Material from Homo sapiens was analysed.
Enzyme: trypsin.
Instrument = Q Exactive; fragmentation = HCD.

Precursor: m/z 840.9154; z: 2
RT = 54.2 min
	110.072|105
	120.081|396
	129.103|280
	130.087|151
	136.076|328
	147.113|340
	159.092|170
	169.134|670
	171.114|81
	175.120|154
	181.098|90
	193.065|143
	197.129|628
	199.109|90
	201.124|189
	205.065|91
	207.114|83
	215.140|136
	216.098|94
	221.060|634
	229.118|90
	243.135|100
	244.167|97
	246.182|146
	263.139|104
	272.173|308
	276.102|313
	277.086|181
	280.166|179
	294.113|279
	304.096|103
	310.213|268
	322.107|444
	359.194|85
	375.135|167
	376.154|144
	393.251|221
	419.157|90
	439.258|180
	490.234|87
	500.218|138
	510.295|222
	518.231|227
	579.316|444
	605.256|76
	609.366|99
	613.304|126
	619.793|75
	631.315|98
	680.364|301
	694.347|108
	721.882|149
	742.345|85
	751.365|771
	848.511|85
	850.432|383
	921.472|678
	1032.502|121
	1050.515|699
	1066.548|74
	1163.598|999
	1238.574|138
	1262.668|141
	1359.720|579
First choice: M[+31.9898]GTPVLEAVGDGEFVK - fairly confident, 90%
Modified residues: dioxidation on M1 | Elemental formula: C73H117N17O26S | Calculated monoisotopic mass: 1679.8076 Da | Matched intensity: 78% | Backbone bonds with an ion: 13 of 15 | Protein: Phosphoenolpyruvate carboxykinase, cytosolic [GTP] (PCK1, P35558) | Location: 176-191 | Species: Homo sapiens | Neutral mass: 1679.816 Da
Interpreted peaks: 120.081: imm. F, 129.103: y1-H2O, 130.087: y1-NH3, 147.113: y1, 169.134: internal-PV-CO, 171.114: internal-AV, 181.098: internal-TP-H2O, 193.065: a2, 197.129: internal-PV, 199.109: internal-TP, 215.140: internal-LE-CO, 221.060: b2, 243.135: internal-LE, 246.182: y2, 294.113: a3, 304.096: b3-H2O, 310.213: internal-PVL, 322.107: b3, 393.251: y3, 419.157: b4, 439.258: internal-PVLE, 490.234: a5, 500.218: b5-H2O, 510.295: internal-PVLEA, 518.231: b5, 579.316: y5, 609.366: internal-PVLEAV, 613.304: b6-H2O, 631.315: b6, 680.364: y13^2+, 694.347: y6, 721.882: y14-H2O^2+, 742.345: b7-H2O, 751.365: y7, 850.432: y8, 921.472: y9, 1032.502: y10-H2O, 1050.515: y10, 1163.598: y11, 1262.668: y12, 1359.720: y13